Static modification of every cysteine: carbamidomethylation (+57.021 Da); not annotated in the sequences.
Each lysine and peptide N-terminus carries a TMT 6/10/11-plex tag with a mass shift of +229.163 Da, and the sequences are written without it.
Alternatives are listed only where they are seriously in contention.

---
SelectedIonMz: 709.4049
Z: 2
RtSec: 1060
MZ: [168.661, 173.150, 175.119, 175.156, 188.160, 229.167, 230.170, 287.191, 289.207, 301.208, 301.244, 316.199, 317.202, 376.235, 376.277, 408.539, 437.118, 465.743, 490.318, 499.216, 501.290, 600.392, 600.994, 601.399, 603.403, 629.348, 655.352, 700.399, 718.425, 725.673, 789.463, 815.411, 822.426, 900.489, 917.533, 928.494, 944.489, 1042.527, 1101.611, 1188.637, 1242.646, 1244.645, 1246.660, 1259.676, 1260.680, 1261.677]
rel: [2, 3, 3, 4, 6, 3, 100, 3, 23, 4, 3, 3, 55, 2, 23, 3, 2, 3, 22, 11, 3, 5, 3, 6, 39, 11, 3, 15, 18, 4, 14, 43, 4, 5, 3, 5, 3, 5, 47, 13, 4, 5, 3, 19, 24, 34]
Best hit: SPSQADINK
Match confidence: almost certain, 99%
Mods: only the fixed ones
Calculated monoisotopic mass: 1416.7978 Da
Error: -1.8 ppm
Explained intensity: 72%
From protein: Apolipoprotein B-100 (APOB, P04114)
Position in protein: 568-576
Explained peaks: 230.17 -> cleaved tag | 289.21 -> a(1) | 317.20 -> b(1) | 376.28 -> y(1) | 490.32 -> y(2) | 499.22 -> int(PSQAD) | 501.29 -> b(3) | 603.40 -> y(3) | 629.35 -> b(4) | 700.40 -> precursor-H2O++ | 718.43 -> y(4) | 789.46 -> y(5) | 815.41 -> b(6) | 900.49 -> y(6)-NH3 | 917.53 -> y(6) | 928.49 -> b(7) | 1042.53 -> b(8) | 1101.61 -> y(8)

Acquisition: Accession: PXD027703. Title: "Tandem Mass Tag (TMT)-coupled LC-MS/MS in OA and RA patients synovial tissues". Organism(s): Homo sapiens. Quantitative proteomics comparing synovial tissue from rheumatoid arthritis and osteoarthritis patients undergoing joint replacement. Patient samples were pooled into three groups per disease, TMT-labelled, combined into one multiplex and fractionated by high pH reversed phase; each run is one fraction of the mixed sample. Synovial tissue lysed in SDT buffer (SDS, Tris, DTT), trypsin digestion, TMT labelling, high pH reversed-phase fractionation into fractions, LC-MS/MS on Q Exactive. For digestion, trypsin was used. The spectra come from Q Exactive, and fragmentation was by HCD.